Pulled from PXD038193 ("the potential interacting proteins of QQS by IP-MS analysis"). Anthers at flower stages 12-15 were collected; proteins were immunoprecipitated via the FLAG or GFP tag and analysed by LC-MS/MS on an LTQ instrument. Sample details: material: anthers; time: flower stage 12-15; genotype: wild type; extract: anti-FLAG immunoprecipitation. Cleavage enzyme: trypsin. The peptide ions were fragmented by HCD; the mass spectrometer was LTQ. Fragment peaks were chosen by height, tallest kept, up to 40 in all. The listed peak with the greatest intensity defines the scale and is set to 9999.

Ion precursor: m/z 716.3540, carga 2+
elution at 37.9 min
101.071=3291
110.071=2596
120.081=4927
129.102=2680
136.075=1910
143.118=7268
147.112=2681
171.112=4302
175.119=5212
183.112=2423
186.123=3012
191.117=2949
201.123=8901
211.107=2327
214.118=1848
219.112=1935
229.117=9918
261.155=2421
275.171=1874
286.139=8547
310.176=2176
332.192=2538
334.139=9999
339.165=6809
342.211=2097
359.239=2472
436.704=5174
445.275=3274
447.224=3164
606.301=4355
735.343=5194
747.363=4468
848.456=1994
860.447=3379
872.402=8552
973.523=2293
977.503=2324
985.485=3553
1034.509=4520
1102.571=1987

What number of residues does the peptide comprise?
It contains 12 residues.

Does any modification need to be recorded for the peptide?
Yes. Mods: carbamidomethylation on C10.

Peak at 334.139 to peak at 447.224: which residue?
The two peaks differ by 113.085; this matches leucine or isoleucine (L/I), residue mass 113.084.

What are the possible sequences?
AFDLLHEGTC(+57.02)LR
Certainty: confident, 99%

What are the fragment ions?
110.071 (H immonium) | 120.081 (F immonium) | 175.119 (y1) | 191.117 (a2) | 219.112 (b2) | 334.139 (b3) | 436.704 (y7²⁺) | 447.224 (b4) | 606.301 (y5) | 735.343 (y6) | 872.402 (y7) | 985.485 (y8)

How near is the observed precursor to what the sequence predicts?
The m/z calculates to 716.3561, so the error is -2.9 ppm.

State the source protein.
Alcohol dehydrogenase class-3 (ADH2, Q96533), residues 361 to 372 (shared; other genes: 3).